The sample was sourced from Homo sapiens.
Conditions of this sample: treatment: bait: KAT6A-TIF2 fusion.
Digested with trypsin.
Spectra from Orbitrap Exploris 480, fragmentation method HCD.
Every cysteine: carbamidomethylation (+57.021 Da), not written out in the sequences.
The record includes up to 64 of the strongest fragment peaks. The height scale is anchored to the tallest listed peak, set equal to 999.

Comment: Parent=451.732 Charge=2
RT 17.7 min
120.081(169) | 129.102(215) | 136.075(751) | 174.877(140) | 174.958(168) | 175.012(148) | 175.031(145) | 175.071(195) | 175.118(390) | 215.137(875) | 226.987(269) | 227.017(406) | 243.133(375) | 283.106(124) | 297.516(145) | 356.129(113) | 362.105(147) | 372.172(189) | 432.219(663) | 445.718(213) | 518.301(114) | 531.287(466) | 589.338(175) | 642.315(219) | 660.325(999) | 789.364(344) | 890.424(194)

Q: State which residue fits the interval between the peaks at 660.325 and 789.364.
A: A difference of 129.039 is observed; it matches glutamate (E), residue mass 129.043.

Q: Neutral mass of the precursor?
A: Multiplying (m/z − 1.00728) by 2 gives a neutral mass of 901.449 Da.

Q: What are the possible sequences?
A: LEEVGAER - 98%

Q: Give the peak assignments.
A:
175.118,y1
432.219,y4
531.287,y5
660.325,y6
789.364,y7
243.133,b2
372.172,b3
642.315,y6-H2O
215.137,a2

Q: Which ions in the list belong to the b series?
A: b2 and b3.

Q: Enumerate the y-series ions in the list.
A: y1, y4, y5, y6 and y7.

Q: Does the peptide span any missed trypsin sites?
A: None were missed.

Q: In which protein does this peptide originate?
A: Breast cancer metastasis-suppressor 1 (BRMS1, Q9HCU9), residues 90 to 97.